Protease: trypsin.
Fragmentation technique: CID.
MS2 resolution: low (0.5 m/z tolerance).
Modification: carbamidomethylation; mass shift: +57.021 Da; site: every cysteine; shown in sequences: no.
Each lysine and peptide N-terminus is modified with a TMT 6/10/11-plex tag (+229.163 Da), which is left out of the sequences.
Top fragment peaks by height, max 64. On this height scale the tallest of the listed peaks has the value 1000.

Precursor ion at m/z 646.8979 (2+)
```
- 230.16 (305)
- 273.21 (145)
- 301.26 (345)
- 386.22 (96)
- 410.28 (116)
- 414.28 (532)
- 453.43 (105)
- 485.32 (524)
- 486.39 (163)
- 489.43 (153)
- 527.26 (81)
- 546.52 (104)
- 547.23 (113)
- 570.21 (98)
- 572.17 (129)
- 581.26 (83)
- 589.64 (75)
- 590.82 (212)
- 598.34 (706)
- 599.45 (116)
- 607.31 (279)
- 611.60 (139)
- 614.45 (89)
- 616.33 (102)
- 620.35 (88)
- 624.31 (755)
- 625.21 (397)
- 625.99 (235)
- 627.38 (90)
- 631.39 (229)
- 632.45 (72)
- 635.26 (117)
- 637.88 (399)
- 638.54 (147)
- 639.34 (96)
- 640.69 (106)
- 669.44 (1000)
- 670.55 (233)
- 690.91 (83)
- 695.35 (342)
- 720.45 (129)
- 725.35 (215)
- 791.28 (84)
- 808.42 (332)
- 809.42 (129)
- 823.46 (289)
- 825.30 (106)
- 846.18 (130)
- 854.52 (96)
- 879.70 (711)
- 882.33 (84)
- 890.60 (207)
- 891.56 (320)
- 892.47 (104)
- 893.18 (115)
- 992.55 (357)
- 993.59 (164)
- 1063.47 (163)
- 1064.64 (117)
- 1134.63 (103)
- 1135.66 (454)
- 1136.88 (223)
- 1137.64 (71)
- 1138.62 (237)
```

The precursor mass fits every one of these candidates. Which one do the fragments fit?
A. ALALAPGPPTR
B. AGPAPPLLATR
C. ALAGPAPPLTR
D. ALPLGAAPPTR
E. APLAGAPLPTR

Answer: A

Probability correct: 99%
Ions assigned: a1 273.21; b1 301.26; a2 386.22; b2 414.28; b3 485.32; b3 isotope 486.39; y5 527.26; b4 598.34; b4 isotope 599.45; y6-NH3 607.31; y6 624.31; y6 isotope 625.21; precursor-H2O 2+ 637.88; b5 669.44; b5 isotope 670.55; y7 695.35; y8 808.42; y8 isotope 809.42; b7 823.46; y10 992.55; y10 isotope 993.59